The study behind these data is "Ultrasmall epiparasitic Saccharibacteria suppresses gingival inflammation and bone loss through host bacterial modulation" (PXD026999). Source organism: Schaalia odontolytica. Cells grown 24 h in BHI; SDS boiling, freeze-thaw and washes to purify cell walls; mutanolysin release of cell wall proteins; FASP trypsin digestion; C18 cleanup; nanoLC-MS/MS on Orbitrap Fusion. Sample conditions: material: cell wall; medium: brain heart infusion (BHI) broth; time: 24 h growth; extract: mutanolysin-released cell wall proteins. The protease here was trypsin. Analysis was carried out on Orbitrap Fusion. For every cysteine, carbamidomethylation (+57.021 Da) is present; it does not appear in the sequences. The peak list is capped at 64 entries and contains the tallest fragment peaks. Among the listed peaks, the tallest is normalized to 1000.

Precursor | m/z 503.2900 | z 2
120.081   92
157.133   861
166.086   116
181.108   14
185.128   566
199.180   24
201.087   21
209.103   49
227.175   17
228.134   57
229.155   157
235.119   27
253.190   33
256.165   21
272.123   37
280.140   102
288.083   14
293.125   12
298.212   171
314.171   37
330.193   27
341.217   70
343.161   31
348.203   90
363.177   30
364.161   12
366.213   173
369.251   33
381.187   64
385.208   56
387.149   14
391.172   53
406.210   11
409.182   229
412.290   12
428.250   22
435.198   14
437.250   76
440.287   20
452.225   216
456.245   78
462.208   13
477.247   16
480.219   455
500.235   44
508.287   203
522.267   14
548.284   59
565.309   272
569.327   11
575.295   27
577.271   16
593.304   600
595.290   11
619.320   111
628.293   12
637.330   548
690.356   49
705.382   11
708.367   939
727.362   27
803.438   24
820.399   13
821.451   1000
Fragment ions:
229.16,y2 +PL
366.21,y3 +H
437.25,y4 +A
508.29,y5 +A
637.33,y6 +E
708.37,y7 +A
821.45,y8 +L
185.13,b2 +AI
298.21,b3 +L
369.25,b4 +A
569.33,b6 +EA
348.20,y3-18
619.32,y6-18
690.36,y7-18
803.44,y8-18
157.13,a2
181.11,AH-28 internal
199.18,IL-28 internal
201.09,AE internal
209.10,AH internal
227.18,IL internal
235.12,HP internal
272.12,AEA internal
280.14,AAH internal
314.17,LAE internal
343.16,AEAA internal
385.21,LAEA internal
409.18,EAAH internal
Putative peptide: AILAEAAHPL (0.99)
Mods: none
Elemental formula: C46H76N12O13
Precursor mass error: -0.0 ppm
Explained intensity: 69%
Bonds covered: 7 of 9
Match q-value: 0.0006
Source protein: Succinate--CoA ligase [ADP-forming] subunit beta (sucC, A0A0V8RS27)
Location: 362-371
Neutral mass: 1004.565 Da